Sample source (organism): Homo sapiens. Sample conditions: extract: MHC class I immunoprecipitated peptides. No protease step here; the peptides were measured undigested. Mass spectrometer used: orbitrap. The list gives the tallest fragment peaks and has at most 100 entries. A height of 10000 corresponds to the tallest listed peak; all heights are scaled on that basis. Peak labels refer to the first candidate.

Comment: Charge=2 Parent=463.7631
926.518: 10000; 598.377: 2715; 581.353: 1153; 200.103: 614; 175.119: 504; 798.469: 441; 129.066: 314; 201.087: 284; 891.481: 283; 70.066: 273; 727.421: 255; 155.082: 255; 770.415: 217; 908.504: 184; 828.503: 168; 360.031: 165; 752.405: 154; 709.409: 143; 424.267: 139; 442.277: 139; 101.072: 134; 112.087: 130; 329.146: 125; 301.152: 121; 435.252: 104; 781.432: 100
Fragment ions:
  175.119 y1 +R
  598.377 y5
  727.421 y6 +E
  435.252 y8^2+ +AA
  129.066 b2 +GA
  200.103 b3 +A
  329.146 b4 +E
  752.405 b8
  581.353 y5-17
  709.409 y6-18
  781.432 y7-17
  101.072 a2
  301.152 a4
  926.518 prec
  424.267 int(PVAR)
  70.066 imm. P
  112.087 imm. R-17
Best hit: GAAEPVARR, near certain
Molecular formula: C38H67N15O12; Calculated mass: 925.5094 Da; Precursor error: +2.5 ppm; Matched intensity: 89%; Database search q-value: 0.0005; Organism: Homo sapiens; Order taken from the database: P5-R8